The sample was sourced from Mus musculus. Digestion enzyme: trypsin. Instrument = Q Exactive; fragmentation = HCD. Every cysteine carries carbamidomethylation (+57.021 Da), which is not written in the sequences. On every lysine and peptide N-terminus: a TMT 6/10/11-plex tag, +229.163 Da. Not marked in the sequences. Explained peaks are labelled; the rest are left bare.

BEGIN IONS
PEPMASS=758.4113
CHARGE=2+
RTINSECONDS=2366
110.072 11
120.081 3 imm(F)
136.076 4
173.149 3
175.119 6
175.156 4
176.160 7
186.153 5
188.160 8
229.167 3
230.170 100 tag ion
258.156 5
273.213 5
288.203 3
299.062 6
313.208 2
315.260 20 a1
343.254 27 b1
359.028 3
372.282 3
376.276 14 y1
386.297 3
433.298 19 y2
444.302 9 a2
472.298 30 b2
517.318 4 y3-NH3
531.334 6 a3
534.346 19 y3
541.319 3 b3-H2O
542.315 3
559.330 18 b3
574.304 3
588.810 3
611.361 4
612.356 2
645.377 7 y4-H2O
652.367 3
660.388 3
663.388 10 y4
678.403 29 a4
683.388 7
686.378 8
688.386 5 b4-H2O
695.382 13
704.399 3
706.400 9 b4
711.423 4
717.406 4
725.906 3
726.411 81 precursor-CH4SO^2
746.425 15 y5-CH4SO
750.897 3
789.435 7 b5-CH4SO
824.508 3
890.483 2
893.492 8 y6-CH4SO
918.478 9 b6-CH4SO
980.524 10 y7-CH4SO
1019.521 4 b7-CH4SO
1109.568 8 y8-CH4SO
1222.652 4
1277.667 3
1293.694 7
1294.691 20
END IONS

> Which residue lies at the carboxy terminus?
Residue: lysine (K).

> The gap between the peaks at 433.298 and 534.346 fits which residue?
Gap 101.048: threonine (T), residue mass 101.048.

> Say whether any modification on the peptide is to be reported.
Yes, it has oxidation on M5.

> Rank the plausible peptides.
LESFM[Oxidation]ETGK, probability 99%

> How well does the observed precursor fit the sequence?
The mass error is +1.6 ppm, as the calculated m/z is 758.4101.

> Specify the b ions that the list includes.
b1, b2, b3 and b4.

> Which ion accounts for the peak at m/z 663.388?
You are looking at y4 at m/z 663.388, which corresponds to the last 4 residues (ETGK), charge 1+.

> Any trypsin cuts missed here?
It has none.